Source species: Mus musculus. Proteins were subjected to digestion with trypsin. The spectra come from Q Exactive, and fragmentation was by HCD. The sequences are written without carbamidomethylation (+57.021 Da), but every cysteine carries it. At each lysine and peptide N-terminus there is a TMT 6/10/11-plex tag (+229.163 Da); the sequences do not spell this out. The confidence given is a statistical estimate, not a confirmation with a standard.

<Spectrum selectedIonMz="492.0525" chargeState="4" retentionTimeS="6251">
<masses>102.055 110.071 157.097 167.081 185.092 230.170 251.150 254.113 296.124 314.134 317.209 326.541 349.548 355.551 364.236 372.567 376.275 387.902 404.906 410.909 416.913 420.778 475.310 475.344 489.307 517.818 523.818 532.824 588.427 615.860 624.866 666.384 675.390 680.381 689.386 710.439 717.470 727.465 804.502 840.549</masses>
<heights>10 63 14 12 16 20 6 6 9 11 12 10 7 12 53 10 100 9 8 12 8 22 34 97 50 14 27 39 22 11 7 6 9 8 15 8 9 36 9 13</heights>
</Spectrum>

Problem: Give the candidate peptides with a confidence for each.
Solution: RLIDLHSPSEIVK
Assignment confidence: almost certain
Alternatives: n/a

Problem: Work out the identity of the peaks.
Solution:
immonium E 102.055
immonium H 110.071
internal SP-28 157.097
internal SP-18 167.081
internal SP 185.092
whole tag 230.170
internal LH 251.150
internal PSE-18 296.124
internal PSE 314.134
b6(3+) 326.541
b7(3+) 355.551
b4(2+) 364.236
y1 376.275
b8(3+) 387.902
b9(3+) 416.913
b5(2+) 420.778
y2 475.344
b6(2+) 489.307
b7-18(2+) 523.818
b7(2+) 532.824
y3 588.427
b9-18(2+) 615.860
b9(2+) 624.866
b10-18(2+) 680.381
b10(2+) 689.386
b4-17 710.439
y4 717.470
b4 727.465
y5 804.502
b5 840.549